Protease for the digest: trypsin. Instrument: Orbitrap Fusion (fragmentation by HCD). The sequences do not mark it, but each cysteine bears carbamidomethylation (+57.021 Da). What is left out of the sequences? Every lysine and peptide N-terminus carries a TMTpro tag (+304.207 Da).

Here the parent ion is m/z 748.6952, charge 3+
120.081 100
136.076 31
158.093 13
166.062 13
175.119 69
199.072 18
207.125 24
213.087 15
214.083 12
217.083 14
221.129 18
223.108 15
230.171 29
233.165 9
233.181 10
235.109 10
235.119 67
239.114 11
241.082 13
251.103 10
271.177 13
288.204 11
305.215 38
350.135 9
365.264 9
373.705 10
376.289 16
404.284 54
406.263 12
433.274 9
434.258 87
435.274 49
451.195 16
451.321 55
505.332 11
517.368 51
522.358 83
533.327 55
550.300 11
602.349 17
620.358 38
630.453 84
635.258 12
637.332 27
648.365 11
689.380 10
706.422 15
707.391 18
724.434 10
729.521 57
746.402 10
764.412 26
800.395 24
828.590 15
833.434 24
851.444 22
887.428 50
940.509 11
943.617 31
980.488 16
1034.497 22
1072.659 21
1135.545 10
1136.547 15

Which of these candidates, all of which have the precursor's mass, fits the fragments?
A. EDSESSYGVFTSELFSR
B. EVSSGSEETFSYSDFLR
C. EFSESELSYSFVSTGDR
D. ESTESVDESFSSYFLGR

Result: B, EVSSGSEETFSYSDFLR.

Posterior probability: 0.99
Peak annotations: y1 at 175.119 | y2 at 288.204 | y3 at 435.274 | y4 at 550.300 | y5 at 637.332 | y6 at 800.395 | y7 at 887.428 | y8 at 1034.497 | y9 at 1135.545 | b1 at 434.258 | b2 at 533.327 | b3 at 620.358 | b4 at 707.391 | b5 at 764.412 | b6 at 851.444 | b7 at 980.488 | y1-17 at 158.093 | y2-17 at 271.177 | b3-18 at 602.349 | b4-18 at 689.380 | b5-18 at 746.402 | b6-18 at 833.434 | a1 at 406.263 | a2 at 505.332 | SE-18 internal at 199.072 | SE internal at 217.083 | SY-28 internal at 223.108 | FS internal at 235.109 | SY internal at 251.103 | SDF internal at 350.135 | immonium F at 120.081 | immonium Y at 136.076 | whole tag at 305.215